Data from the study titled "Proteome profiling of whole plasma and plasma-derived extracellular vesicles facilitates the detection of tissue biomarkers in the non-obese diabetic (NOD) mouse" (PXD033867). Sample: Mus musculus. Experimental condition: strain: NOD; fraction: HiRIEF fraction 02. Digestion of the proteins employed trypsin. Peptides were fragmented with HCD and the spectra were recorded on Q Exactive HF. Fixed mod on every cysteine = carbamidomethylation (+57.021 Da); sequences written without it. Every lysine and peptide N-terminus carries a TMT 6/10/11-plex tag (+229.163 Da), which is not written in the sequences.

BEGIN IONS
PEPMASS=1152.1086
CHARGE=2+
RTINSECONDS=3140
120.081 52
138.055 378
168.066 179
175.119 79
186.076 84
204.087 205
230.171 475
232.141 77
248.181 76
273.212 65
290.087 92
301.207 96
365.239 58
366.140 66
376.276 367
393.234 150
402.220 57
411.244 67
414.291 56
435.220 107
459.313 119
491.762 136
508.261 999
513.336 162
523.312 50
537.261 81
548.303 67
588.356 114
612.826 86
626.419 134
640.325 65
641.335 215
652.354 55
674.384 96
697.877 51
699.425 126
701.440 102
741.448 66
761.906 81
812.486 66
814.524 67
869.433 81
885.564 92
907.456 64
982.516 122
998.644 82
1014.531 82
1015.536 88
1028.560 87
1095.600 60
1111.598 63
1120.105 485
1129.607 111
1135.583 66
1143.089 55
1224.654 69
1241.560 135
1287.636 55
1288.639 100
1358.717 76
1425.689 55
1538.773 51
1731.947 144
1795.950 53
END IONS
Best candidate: YN(deam)GATFQNDIALIEM(ox)K
ID confidence: 0.99
Mods: deamidation on N2 and oxidation on M15 | Molecular formula: C97[13C]8H165N21[15N]2O32S | Calculated monoisotopic mass: 2302.1921 Da | Mass error: +4.6 ppm | Bond coverage: 8 of 15 | From protein: Complement factor I (Cfi, Q61129) | Position in protein: 441-456 | Organism: Mus musculus | Neutral mass: 2302.203 Da | Stretches of unproven order: G3-D9, I10-A11
Peak identities: 120.08 -> immonium F, 230.17 -> cleaved tag, 365.24 -> a1, 376.28 -> y1, 393.23 -> b1, 459.31 -> y2-CH4SO, 508.26 -> b2, 523.31 -> y2, 588.36 -> y3-CH4SO, 652.35 -> y3, 701.44 -> y4-CH4SO, 814.52 -> y5-CH4SO, 885.56 -> y6-CH4SO, 998.64 -> y7-CH4SO, 1120.11 -> precursor-CH4SO++, 1143.09 -> precursor-H2O++, 1241.56 -> b9, 1425.69 -> b11, 1538.77 -> b12, 1731.95 -> y14-CH4SO, 1795.95 -> y14